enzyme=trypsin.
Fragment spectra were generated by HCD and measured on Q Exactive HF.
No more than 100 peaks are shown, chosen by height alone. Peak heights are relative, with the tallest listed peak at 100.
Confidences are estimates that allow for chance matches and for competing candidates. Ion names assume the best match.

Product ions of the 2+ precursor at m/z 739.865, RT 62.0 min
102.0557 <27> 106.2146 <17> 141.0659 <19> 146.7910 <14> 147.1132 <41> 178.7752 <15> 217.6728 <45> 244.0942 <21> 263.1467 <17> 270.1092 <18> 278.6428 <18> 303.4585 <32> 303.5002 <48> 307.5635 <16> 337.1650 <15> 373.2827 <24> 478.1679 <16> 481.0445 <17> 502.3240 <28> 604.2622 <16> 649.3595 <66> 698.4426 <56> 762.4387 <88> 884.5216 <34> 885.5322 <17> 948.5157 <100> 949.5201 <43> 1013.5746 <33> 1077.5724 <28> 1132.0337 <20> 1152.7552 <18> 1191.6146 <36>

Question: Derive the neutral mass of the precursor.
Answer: Applying (m/z − 1.00728) × 2 yields 1477.715 Da.

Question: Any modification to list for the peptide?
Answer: Yep: oxidation on M8.

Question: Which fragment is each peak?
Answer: y1 at 147.1132, y3 at 373.2827, y4 at 502.3240, y5 at 649.3595, y6 at 762.4387, y7 at 948.5157, y8 at 1077.5724, y9 at 1191.6146, y6-CH4SO at 698.4426, y7-CH4SO at 884.5216, y8-CH4SO at 1013.5746, b2-H2O at 141.0659, b3-H2O at 270.1092, internal-EN at 244.0942, Imm-E at 102.0557, y7-CH4SO isotope at 885.5322, y7 isotope at 949.5201

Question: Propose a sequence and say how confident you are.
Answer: GTENEWLM(+15.99)ELLK
Match probability: 99%
Runners-up: nothing close

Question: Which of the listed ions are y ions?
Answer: y1, y3, y4, y5, y6, y7, y8 and y9.

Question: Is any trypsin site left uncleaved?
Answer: There are none.

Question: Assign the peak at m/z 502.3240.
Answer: For m/z 502.3240, the assignment is y4: the last 4 residues (ELLK), charge 1+.